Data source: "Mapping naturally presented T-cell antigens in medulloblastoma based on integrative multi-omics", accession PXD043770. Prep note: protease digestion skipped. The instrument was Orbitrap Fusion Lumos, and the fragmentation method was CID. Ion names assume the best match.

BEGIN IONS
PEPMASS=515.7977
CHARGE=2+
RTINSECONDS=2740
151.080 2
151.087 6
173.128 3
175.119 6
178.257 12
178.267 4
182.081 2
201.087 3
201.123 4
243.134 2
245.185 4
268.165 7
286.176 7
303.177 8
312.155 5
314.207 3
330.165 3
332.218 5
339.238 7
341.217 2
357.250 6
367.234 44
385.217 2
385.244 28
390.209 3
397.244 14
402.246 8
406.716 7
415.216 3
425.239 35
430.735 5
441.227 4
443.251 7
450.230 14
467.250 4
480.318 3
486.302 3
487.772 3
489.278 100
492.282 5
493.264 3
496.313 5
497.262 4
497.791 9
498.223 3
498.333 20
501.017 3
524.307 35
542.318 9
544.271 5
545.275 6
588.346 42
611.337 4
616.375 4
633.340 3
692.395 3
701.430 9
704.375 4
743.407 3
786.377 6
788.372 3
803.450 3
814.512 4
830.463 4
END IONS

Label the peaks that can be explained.
m/z 489.278: y4
m/z 588.346: y5
m/z 524.307: b5-H2O
m/z 425.239: b4-H2O
m/z 701.430: y6
m/z 542.318: b5
m/z 402.246: y3
m/z 303.177: y2
m/z 443.251: b4
m/z 268.165: internal-VSV-H2O
m/z 286.176: internal-VSV
m/z 175.119: y1
m/z 312.155: b3-H2O
m/z 611.337: b6-H2O
m/z 814.512: y7
m/z 201.123: internal-SL
m/z 330.165: b3
m/z 173.128: internal-SL-CO
m/z 314.207: internal-SLL
m/z 385.217: y3-NH3

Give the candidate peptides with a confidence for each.
ESLLVSVQR
Chance of being right: 0.99

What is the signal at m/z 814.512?
You are looking at y7 at m/z 814.512, which corresponds to the last 7 residues (LLVSVQR), charge 1+.